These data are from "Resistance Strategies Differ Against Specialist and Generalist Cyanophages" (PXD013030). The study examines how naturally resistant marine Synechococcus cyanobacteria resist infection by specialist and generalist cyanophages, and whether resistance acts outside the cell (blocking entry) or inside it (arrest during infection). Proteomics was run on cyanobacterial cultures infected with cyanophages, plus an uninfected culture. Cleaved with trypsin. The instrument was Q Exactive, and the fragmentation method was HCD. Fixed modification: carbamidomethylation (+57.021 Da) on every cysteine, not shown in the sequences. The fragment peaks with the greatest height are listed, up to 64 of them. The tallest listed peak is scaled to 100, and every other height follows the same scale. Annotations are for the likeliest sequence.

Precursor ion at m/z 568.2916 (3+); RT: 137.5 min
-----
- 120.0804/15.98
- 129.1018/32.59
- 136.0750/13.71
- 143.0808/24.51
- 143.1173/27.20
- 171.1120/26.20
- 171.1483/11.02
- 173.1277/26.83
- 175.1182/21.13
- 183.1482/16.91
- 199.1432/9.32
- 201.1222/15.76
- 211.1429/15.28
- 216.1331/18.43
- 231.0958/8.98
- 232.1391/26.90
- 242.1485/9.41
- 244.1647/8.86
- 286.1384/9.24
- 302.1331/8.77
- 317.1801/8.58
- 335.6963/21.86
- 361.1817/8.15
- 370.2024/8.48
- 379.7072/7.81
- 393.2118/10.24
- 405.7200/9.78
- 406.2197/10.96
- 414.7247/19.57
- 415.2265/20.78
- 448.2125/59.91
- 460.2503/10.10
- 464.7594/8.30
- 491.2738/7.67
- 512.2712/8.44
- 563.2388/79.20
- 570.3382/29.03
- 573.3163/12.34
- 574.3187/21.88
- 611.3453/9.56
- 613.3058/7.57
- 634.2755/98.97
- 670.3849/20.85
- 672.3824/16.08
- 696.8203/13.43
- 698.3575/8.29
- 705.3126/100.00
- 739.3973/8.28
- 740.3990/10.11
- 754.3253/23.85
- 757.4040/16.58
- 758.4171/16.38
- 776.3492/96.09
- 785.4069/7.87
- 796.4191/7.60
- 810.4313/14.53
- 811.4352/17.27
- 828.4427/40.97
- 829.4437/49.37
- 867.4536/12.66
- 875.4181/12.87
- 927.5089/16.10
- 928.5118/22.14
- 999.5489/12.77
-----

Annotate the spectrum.
175.12 = y1 +R, 232.14 = y2 +G, 361.18 = y3 +Q(+0.98), 448.21 = y4 +S, 563.24 = y5 +D, 634.28 = y6 +A, 705.31 = y7 +A, 776.35 = y8 +A, 875.42 = y9 +V, 216.13 = b2 +SK, 317.18 = b3 +T, 757.40 = b7, 828.44 = b8 +A, 414.72 = b8(2+), 927.51 = b9 +V, 739.40 = b7-H2O, 370.20 = b7-H2O(2+), 810.43 = b8-H2O, 405.72 = b8-H2O(2+), 143.08 = internal AA, 143.12 = internal AV-CO, 171.11 = internal AV, 183.15 = internal PL-CO, 211.14 = internal PL, 231.10 = internal TE, 242.15 = internal AVA, 302.13 = internal TEA, 512.27 = internal PLTEA, 415.23 = b8(2+)+i

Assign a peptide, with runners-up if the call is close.
1. SKTPLTEAVAAADSQ(+0.98)GR 99%

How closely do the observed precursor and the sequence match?
Taking 568.2917 as the calculated m/z, the error equals -0.2 ppm.